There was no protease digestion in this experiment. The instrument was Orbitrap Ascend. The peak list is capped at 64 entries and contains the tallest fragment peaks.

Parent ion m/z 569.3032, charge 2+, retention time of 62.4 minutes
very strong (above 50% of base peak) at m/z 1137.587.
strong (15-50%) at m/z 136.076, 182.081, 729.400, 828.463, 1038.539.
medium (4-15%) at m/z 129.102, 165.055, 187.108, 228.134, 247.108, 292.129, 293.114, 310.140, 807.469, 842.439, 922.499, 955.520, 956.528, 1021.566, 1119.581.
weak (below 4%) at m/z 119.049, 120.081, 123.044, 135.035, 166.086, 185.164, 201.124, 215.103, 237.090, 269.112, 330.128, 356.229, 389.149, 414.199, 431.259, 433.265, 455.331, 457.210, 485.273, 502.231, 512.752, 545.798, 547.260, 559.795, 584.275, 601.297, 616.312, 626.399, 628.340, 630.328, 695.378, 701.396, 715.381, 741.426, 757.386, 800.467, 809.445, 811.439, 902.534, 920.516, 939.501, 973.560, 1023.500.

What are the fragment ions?
182.081 = y1, 310.140 = y2, 1038.539 = y8, 356.229 = b3, 485.273 = b4, 616.312 = b5, 729.400 = b6, 828.463 = b7, 956.528 = b8, 292.129 = y2-H2O, 293.114 = y2-NH3, 811.439 = b7-NH3, 939.501 = b8-NH3, 800.467 = a7, 389.149 = int. QEM, 502.231 = int. QEML, 136.076 = immonium Y

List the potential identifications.
1) VKQEMLVQY (very strong, 99%)
Likely interfering peptide: DVDIRKDLY [z=2] - 215.103 = b2, 330.128 = b3, 807.469 = y6, 842.439 = b7, 922.499 = y7, 955.520 = b8, 1021.566 = y8